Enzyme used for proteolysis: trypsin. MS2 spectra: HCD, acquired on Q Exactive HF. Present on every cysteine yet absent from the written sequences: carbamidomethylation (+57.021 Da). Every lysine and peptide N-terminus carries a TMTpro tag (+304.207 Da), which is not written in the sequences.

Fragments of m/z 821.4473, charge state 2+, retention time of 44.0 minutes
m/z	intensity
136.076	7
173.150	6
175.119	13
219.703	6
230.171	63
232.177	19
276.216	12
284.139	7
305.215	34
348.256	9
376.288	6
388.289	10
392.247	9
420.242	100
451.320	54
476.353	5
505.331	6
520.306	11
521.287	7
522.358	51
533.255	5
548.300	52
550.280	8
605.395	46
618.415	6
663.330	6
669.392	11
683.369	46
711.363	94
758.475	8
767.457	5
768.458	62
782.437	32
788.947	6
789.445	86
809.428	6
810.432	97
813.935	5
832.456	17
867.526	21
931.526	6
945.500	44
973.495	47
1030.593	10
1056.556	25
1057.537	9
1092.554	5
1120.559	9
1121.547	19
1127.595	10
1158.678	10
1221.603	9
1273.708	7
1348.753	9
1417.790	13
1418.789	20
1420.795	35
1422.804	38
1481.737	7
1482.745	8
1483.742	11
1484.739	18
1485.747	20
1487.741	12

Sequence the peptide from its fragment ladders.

The precursor appears at m/z 821.4473 with charge 2+; its neutral mass is 1640.880 Da.

y ladder, starting at 19.018 for water plus a proton, read from the C-terminus:
y1 451.320: +432.302 = K(+304.21)
y2 522.358: +71.038 = A
y3 669.392: +147.034 = M(+15.99)
y4 832.456: +163.064 = Y
y5 931.526: +99.070 = V
Remainder from the last y ion to MH+: 710.36 = an unread stretch

b ions in order from the N-terminus, measured from a proton (1.007):
b1 420.242: +419.235 = D with the terminal +304.21
b2 548.300: +128.058 = Q
b3 711.363: +163.063 = Y
b4 810.432: +99.069 = V
b5 973.495: +163.063 = Y
Whole peptide (MH+, less water) minus the last b ion: 650.38 = an unread stretch

We match the spectrum to DQYVYM[Oxidation]AK, calculated mass 1640.873 Da.

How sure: very high
Assigned peaks: y1 451.320, y2 522.358, y3 669.392, y4 832.456, y5 931.526, b1 420.242, b2 548.300, b3 711.363, b4 810.432, b5 973.495, y2-NH3 505.331, y3-CH4SO 605.395, y4-CH4SO 768.458, y5-CH4SO 867.526, y6-CH4SO 1030.593, a1 392.247, a2 520.306, a3 683.369, a4 782.437, a5 945.500, precursor-CH4SO²⁺ 789.445, imm Y 136.076, whole tag 305.215